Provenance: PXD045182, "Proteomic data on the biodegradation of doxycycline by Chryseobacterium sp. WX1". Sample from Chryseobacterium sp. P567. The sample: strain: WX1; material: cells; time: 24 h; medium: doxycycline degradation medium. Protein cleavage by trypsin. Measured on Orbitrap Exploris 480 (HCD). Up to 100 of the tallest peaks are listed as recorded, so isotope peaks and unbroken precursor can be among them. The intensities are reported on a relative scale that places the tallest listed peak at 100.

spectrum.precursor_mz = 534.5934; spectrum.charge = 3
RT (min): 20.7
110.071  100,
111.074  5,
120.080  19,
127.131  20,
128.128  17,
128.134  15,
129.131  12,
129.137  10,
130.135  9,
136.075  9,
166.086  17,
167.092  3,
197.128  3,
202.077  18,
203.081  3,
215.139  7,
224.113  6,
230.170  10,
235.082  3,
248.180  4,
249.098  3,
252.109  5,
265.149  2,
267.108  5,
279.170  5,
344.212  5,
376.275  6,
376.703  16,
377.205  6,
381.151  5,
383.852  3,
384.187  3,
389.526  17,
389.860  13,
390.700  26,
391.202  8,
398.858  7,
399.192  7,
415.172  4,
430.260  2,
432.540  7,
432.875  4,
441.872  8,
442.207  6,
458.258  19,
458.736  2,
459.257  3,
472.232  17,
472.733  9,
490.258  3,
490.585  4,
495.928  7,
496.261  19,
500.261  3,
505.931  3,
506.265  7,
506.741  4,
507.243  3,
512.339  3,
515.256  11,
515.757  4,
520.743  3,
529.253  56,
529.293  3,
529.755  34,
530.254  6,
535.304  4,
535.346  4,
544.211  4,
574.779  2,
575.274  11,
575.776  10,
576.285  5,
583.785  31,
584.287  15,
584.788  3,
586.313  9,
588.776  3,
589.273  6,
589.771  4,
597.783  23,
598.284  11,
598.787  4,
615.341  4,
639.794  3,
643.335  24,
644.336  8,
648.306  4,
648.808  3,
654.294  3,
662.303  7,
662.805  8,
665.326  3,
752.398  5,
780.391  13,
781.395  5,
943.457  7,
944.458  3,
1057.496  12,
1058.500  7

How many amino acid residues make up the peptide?
12 residues in total.

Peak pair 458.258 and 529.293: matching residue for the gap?
For a gap of 71.035, the match is alanine (A), with residue mass 71.037.

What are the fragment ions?
166.086 = y1 +F, 279.170 = y2 +L, 344.212 = b1 +(+229.16)-N, 458.258 = b2 +N, 529.293 = b3 +A, 586.313 = b4 +G, 643.335 = b5 +G, 780.391 = b6 +H, 390.700 = b6++, 943.457 = b7 +Y, 472.232 = b7++, 1057.496 = b8 +N, 529.253 = b8++, 597.783 = b9++ +H, 662.303 = b10++ +E, 520.743 = b8-NH3++, 588.776 = b9-H2O++, 589.273 = b9-NH3++, 430.260 = a2, 615.341 = a5, 752.398 = a6, 224.113 = int. NH-CO, 249.098 = int. HE-H2O, 252.109 = int. NH, 267.108 = int. HE, 381.151 = int. NHE, 415.172 = int. HYN, 544.211 = int. YNHE, 110.071 = imm(H), 120.080 = imm(F), 136.075 = imm(Y), 230.170 = intact tag, 127.131 = reporter, 128.128 = reporter, 128.134 = reporter, 129.131 = reporter, 129.137 = reporter, 130.135 = reporter, 111.074 = imm(H) iso1, 391.202 = b6++ iso1, 459.257 = b2 iso1, 472.733 = b7++ iso1, 529.755 = b8++ iso1, 530.254 = b8++ iso2, 589.771 = b9-NH3++ iso1, 598.284 = b9++ iso1, 598.787 = b9++ iso2, 644.336 = b5 iso1, 662.805 = b10++ iso1, 781.395 = b6 iso1, 944.458 = b7 iso1, 1058.500 = b8 iso1

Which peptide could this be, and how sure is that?
(+229.16)-NNAGGHYNHELF
Confidence: 0.99

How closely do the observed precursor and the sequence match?
The deviation from the calculated m/z of 534.5935 is -0.1 ppm.

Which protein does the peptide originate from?
Superoxide dismutase (EG352_16895, A0A1Z3W7F0, Chryseobacterium indologenes), residues 88 to 99 (shared; other genes: 5).

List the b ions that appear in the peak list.
b1, b2, b3, b4, b5, b6, b7, b8, b9 and b10.

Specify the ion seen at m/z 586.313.
The peak at m/z 586.313 belongs to b4, i.e. the first 4 residues (NNAG), charge 1+.